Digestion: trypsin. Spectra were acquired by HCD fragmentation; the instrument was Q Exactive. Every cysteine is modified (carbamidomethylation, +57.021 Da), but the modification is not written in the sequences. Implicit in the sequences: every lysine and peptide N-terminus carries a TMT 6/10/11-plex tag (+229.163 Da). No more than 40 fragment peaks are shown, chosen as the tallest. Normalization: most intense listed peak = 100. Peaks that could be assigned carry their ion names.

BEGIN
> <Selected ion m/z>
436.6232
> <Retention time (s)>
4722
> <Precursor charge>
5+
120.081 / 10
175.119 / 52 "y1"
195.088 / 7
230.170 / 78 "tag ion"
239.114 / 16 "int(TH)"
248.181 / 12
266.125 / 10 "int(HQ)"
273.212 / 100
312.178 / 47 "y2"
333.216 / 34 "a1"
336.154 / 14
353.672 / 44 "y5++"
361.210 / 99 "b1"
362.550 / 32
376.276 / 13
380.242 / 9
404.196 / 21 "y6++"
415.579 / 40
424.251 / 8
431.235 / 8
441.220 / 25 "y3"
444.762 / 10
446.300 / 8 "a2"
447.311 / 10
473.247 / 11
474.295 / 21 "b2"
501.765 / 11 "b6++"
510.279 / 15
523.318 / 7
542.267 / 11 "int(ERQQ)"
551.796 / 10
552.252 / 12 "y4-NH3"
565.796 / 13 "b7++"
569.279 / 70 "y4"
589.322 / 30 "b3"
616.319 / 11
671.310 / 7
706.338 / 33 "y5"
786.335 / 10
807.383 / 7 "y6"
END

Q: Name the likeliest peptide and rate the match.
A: MIDERQQELTHQEHR
Probability: 99%
Next best: none